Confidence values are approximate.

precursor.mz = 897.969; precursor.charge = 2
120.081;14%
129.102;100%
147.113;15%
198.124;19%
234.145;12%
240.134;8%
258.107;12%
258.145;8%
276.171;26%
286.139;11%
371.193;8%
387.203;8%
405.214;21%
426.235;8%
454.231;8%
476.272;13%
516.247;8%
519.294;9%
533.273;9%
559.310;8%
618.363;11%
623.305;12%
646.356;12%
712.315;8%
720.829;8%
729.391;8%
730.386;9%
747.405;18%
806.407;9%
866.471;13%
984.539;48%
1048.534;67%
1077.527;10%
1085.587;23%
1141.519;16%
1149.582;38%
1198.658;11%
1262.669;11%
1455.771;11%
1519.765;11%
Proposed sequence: FKEQLTPSQIM[Oxidation]SLEK (prob. 99%)
Mods: oxidation on M11
Calculated mass: 1793.9233 Da
Share of listed intensity explained: 78%
Backbone bonds with an ion: 8 of 14
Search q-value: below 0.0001
Species: Homo sapiens
Order taken from the database: F1-K2, P7-I10, S12-E14
Peak labels: 147.113 y1 | 476.272 y4 | 623.305 y5 | 1048.534 y9 | 1149.582 y10 | 1262.669 y11 | 276.171 b2 | 405.214 b3 | 533.273 b4 | 646.356 b5 | 747.405 b6 | 129.102 y1-H2O | 258.145 y2-H2O | 559.310 y5-CH4SO | 984.539 y9-CH4SO | 1085.587 y10-CH4SO | 1455.771 y13-CH4SO | 387.203 b3-H2O | 516.247 b4-NH3 | 729.391 b6-H2O | 618.363 a5 | 258.107 internal EQ | 286.139 internal TPS | 371.193 internal EQL | 426.235 internal PSQI | 120.081 immonium F

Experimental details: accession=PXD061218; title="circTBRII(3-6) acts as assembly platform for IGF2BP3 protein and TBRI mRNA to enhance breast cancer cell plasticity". The sample originates from Homo sapiens. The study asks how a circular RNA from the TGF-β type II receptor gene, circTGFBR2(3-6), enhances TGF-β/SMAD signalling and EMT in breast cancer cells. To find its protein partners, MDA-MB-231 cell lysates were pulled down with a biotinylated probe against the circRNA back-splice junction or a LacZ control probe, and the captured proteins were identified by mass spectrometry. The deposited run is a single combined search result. Recorded for this sample: strain: MDA-MB-231; material: cell lysate; extract: RNA pull-down with biotinylated antisense probe, on-bead tryptic digest. The peptides result from digestion with trypsin. Setup: Orbitrap Exploris 480, HCD.